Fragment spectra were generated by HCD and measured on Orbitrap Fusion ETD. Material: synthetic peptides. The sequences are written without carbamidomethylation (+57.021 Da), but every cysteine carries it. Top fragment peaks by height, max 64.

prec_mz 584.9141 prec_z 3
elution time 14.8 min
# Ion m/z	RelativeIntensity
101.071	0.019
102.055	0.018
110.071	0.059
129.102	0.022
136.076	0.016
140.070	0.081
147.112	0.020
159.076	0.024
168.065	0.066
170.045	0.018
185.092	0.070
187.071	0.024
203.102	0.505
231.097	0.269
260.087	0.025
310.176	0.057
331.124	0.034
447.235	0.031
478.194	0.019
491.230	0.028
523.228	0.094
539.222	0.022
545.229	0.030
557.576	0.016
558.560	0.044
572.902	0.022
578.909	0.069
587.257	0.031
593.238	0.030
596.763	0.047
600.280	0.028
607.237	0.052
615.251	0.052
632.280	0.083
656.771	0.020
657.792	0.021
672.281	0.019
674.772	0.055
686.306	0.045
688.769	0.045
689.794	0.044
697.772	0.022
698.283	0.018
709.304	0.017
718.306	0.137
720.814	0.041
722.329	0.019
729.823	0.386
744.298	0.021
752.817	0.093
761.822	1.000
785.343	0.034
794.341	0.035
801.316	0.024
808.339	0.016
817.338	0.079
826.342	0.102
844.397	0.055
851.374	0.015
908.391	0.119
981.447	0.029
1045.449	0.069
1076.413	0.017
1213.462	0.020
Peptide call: TESGDAFHGEQM(ox)HYK
Confidence: very high
Molecular formula: C74H105N21O27S; Calculated monoisotopic mass: 1751.7209 Da; Precursor neutral mass: 1751.720 Da
Fragment matches: [(101.071, "Q immonium"), (102.055, "E immonium"), (110.071, "H immonium"), (129.102, "y1-H2O"), (136.076, "Y immonium"), (147.112, "y1"), (159.076, "int DA-CO"), (187.071, "int DA"), (203.102, "a2"), (231.097, "b2"), (260.087, "int SGD"), (310.176, "y2"), (331.124, "int SGDA"), (447.235, "y3"), (491.230, "y8-CH4SO^2"), (523.228, "y8^2"), (578.909, "precursor-H2O^3"), (596.763, "y9^2"), (600.280, "y10-CH4SO^2"), (632.280, "y10^2"), (657.792, "y11-CH4SO^2"), (686.306, "y12-CH4SO^2"), (689.794, "y11^2"), (709.304, "y12-H2O^2"), (718.306, "y12^2"), (722.329, "y5"), (729.823, "y13-CH4SO^2"), (752.817, "y13-H2O^2"), (761.822, "y13^2"), (794.341, "y14-CH4SO^2"), (817.338, "y14-H2O^2"), (826.342, "y14^2"), (844.397, "y7-CH4SO"), (851.374, "y6"), (908.391, "y7"), (981.447, "y8-CH4SO"), (1045.449, "y8")]